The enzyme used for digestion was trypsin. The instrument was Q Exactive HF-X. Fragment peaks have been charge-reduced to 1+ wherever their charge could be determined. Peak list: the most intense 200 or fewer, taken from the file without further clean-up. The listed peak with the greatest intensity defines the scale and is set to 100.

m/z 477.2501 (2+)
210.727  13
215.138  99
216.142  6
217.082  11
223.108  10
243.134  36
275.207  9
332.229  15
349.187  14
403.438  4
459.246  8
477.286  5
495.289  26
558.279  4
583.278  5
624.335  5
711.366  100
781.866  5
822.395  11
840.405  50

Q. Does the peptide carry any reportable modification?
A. No, there is none to report.

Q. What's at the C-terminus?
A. Lysine (K)

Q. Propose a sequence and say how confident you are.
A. LESEYGKK
Assignment confidence: 99%
Close rivals: none in contention

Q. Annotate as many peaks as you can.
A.
a2	215.138
a2 isotope	216.142
int. ES	217.082
b2	243.134
y2	275.207
y3	332.229
int. YGK	349.187
y4	495.289
y5	624.335
y6	711.366
y7-H2O	822.395
y7	840.405

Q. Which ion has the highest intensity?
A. The peak at m/z 711.366 is y6: the last 6 residues (SEYGKK), charge 1+.

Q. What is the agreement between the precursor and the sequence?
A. m/z calculated: 477.2506. Resulting error: -1.0 ppm.